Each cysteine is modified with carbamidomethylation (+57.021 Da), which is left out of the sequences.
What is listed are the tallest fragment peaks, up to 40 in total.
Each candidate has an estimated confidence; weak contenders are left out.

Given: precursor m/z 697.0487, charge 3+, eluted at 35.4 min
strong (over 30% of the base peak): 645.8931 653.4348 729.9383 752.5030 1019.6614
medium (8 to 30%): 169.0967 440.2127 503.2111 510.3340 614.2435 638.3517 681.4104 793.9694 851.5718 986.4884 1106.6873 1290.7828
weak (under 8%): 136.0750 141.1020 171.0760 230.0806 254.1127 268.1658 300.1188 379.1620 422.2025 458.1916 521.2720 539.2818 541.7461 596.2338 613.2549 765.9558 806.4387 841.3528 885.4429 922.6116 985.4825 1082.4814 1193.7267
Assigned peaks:
y6 653.4348
y7 +V 752.5030
y8 +V 851.5718
y9 +A 922.6116
y10 +P 1019.6614
y10 2+ 510.3340
y11 +S 1106.6873
y12 +S 1193.7267
y13 +P 1290.7828
y13 2+ 645.8931
y14 2+ +A 681.4104
y15 2+ +P 729.9383
y17 2+ +GA 793.9694
b5 503.2111
b2-H2O 171.0760
b3-H2O 300.1188
b7-H2O 613.2549
b7-NH3 614.2435
internal AP-CO 141.1020
internal AP 169.0967
internal PAV 268.1658
internal PAPSS 440.2127
internal PSSPAV 539.2818
Proposed sequence: STENAGAPAPSSPAVVPAPK[Trimethyl]AK
Probability correct: 75%
Other possibilities: STENAGAPAPSSPAVVPAPKAK[Trimethyl] (prob. 5%)
The site of the modification is ambiguous.
Protein's organism: Toxoplasma gondii
Precursor neutral mass: 2088.124 Da

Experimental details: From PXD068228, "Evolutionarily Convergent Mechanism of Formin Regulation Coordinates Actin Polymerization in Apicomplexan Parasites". Species of origin: Toxoplasma gondii ME49. The digestion used trypsin. MS/MS acquired on Orbitrap Eclipse.